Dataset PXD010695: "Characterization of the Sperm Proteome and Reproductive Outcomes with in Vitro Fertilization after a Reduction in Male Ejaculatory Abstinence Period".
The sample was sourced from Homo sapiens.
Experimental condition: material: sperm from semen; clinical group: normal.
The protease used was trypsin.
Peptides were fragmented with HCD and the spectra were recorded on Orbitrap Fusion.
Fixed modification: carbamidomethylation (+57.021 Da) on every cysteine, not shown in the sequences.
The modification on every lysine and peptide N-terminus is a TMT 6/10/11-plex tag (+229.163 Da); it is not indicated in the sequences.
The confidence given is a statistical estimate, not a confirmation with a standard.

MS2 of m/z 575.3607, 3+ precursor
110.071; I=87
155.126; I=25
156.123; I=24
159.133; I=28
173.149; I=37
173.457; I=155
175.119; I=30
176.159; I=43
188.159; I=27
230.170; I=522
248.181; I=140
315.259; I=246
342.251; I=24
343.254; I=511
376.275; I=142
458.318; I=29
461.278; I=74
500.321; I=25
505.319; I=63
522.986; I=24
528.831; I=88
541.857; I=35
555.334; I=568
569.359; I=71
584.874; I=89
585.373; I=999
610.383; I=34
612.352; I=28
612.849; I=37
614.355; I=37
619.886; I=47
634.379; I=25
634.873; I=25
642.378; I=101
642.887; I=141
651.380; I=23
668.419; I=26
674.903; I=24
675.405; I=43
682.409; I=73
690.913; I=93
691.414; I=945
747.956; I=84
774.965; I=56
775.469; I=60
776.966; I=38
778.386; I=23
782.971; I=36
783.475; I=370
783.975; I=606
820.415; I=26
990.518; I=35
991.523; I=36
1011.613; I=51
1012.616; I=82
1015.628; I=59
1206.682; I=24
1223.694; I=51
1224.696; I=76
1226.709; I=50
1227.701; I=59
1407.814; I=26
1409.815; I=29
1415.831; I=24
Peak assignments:
376.275 y1
505.319 y2
642.378 y3
500.321 y4^2+
528.831 y5^2+
585.373 y6^2+
642.887 y7^2+
691.414 y8^2+
461.278 y8^3+
343.254 b1
555.334 b3
668.419 b4
541.857 b6^2+
610.383 b7^2+
674.903 b8^2+
634.379 y7-NH3^2+
682.409 y8-H2O^2+
315.259 a1
569.359 prec-H2O^3+
110.071 H immonium
230.170 tag ion
What it could be:
1. LPN[Deamidated]LGKHEK, almost certain, 99%
Modifications: deamidation on N3; Chemical formula: C70[13C]12H137N16[15N]3O20; Theoretical neutral mass: 1723.0601 Da; Precursor mass error: +0.1 ppm; Share of listed intensity explained: 62%; Taxon: Homo sapiens; Observed mass: 1723.060 Da; Order not fixed by the main ion series: none